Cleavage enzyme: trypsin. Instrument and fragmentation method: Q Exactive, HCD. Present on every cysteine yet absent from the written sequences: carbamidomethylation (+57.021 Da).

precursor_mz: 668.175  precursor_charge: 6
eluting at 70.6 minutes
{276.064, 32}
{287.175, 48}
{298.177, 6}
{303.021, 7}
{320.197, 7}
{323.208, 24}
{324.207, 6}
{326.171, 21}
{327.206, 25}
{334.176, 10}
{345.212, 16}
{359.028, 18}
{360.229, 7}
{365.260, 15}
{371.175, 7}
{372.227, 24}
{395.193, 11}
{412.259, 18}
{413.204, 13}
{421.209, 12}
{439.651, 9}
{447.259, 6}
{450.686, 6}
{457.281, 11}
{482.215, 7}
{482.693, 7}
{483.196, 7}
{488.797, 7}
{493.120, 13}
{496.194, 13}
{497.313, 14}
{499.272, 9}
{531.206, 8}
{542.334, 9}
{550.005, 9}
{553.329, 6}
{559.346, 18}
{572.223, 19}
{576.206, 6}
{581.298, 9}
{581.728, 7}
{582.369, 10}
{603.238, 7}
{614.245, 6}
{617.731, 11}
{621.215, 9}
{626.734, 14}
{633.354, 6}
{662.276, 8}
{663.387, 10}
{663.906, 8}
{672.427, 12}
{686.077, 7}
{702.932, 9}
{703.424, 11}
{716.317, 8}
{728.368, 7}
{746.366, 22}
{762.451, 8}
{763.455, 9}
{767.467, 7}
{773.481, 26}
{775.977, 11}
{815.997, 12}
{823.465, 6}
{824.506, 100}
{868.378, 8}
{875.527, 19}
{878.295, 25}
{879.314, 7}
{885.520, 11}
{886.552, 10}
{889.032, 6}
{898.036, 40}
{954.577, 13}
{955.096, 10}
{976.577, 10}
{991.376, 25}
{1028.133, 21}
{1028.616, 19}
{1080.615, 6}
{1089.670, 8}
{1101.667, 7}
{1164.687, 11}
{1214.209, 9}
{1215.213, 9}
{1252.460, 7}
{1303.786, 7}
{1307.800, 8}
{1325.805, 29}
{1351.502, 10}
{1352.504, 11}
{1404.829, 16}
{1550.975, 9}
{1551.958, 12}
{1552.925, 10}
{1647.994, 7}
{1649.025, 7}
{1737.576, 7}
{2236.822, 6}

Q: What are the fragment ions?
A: 276.064 b2 | 298.177 int(TVP) | 323.208 int(PPK) | 326.171 int(VPE) | 327.206 y3-H2O | 334.176 int(SVF) | 345.212 y3 | 360.229 int(VFI) | 371.175 int(PCI) | 413.204 int(PEVS) | 421.209 int(SSVF) | 439.651 b7++ | 447.259 int(SVFI) | 493.120 b4 | 496.194 b8++ | 499.272 int(KPCI) | 531.206 int(PCIC) | 550.005 y15+++ | 559.346 y5 | 576.206 b9++ | 617.731 b10-H2O++ | 621.215 b5 | 626.734 b10++ | 672.427 y6 | 767.467 y14-NH3++ | 773.481 y7 | 775.977 y14++ | 815.997 y15-NH3++ | 824.506 y15++ | 878.295 b7 | 886.552 y8 | 889.032 y16-H2O++ | 898.036 y16++ | 954.577 y17++ | 991.376 b8 | 1028.133 y18++ | 1164.687 y21++ | 1214.209 y22++ | 1252.460 b10 | 1307.800 y12-H2O | 1325.805 y12 | 1351.502 b11 | 1352.504 b11 isotope | 1550.975 y14 | 1647.994 y15

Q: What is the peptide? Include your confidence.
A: DCGCKPCICTVPEVSSVFIFPPKPKDVLTITLTPK
Confidence: 0.90

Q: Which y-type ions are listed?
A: y3, y5, y6, y7, y8, y12, y14, y15, y16, y17, y18, y21 and y22.

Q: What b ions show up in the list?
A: b2, b4, b5, b7, b8, b9, b10 and b11.

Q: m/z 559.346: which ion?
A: At m/z 559.346 the ion is y5, which denotes the last 5 residues (TLTPK), charge 1+.